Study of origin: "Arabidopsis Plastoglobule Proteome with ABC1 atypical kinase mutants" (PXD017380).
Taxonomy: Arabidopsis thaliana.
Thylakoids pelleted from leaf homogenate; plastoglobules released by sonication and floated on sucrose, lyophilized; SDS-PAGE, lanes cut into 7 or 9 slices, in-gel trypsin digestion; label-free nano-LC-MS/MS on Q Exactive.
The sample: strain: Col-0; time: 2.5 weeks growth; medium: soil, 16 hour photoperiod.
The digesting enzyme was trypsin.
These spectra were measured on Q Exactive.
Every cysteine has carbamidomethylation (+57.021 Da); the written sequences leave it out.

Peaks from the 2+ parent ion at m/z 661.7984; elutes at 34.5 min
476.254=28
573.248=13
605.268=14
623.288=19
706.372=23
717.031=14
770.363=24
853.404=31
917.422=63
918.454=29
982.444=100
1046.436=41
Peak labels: 476.254 y4, 623.288 y5 +M[+15.9949], 770.363 y6 +F, 1046.436 y8 +EM[+15.9949], 605.268 y9++ +Y, 982.444 y8-CH4SO
Potential peptides:
#1 LYEM[+15.9949]FM[+15.9949]GPFR: secure
PTMs: oxidation on M4 and oxidation on M6; Formula: C61H87N13O16S2; Error: -1.0 ppm